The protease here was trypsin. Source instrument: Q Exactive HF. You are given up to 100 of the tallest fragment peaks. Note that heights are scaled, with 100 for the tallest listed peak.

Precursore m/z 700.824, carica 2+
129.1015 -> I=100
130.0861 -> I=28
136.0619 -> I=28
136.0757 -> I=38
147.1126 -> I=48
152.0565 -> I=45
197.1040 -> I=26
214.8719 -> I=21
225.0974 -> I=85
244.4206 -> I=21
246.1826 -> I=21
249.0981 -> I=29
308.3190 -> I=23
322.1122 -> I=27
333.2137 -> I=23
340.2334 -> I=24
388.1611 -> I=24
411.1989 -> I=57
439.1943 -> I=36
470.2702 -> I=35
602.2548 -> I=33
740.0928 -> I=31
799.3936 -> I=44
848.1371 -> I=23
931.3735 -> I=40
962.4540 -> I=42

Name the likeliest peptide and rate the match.
VDSHYVDDHSVK, very strong

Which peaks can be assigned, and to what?
m/z 129.10: y1-H2O
m/z 225.10: SH internal
m/z 411.20: a4
m/z 147.11: y1
m/z 799.39: y7
m/z 962.45: y8
m/z 931.37: b8
m/z 136.08: immonium Y
m/z 439.19: b4
m/z 470.27: y4
m/z 602.25: b5
m/z 130.09: y1-NH3
m/z 197.10: SH-CO internal
m/z 388.16: SHY internal
m/z 333.21: y3
m/z 246.18: y2

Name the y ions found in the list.
y1, y2, y3, y4, y7 and y8.